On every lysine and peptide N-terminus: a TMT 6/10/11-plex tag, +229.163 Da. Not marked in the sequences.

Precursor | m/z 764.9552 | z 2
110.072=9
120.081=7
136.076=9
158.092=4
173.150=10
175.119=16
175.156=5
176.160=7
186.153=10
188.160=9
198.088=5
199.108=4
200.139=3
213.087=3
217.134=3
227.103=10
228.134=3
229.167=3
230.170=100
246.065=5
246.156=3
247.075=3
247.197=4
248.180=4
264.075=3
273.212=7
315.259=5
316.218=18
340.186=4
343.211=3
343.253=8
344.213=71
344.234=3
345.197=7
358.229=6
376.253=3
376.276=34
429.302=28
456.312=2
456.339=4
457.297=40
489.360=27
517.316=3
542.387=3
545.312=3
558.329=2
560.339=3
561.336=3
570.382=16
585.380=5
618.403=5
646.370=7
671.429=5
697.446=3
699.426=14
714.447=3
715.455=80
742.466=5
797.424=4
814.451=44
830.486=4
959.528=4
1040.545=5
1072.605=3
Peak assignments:
* 376.276 = y1 +K
* 489.360 = y2 +L
* 618.403 = y3 +E
* 715.455 = y4 +P
* 358.229 = y4^2
* 830.486 = y5 +D
* 959.528 = y6 +E
* 1072.605 = y7 +L
* 344.213 = b1 +N
* 457.297 = b2 +I
* 570.382 = b3 +L
* 699.426 = b4 +E
* 814.451 = b5 +D
* 1040.545 = b7 +PE
* 697.446 = y4-H2O
* 797.424 = b5-NH3
* 316.218 = a1
* 429.302 = a2
* 542.387 = a3
* 671.429 = a4
* 199.108 = int. PE-CO
* 213.087 = int. DP
* 227.103 = int. PE
* 340.186 = int. PEL
* 230.170 = whole tag
Putative peptide: NILEDPELK
Assignment confidence: 99%
Next best: none close
Modified residues: only the fixed ones | Chemical formula: C63[13C]8H119N13[15N]2O21 | Monoisotopic mass: 1527.8914 Da | Mass error: +2.9 ppm | Explained intensity: 73% | Bonds covered: 8 of 8 | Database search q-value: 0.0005 | Neutral mass: 1527.896 Da | Order not fixed by the main ion series: none

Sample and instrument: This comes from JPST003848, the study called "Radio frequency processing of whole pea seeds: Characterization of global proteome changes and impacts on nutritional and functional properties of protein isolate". Sample organism: Lathyrus oleraceus subsp. oleraceus. Conditions of this sample: material: seed protein isolate. Proteolysis: trypsin. Mass spectrometer Q Exactive, fragmentation HCD.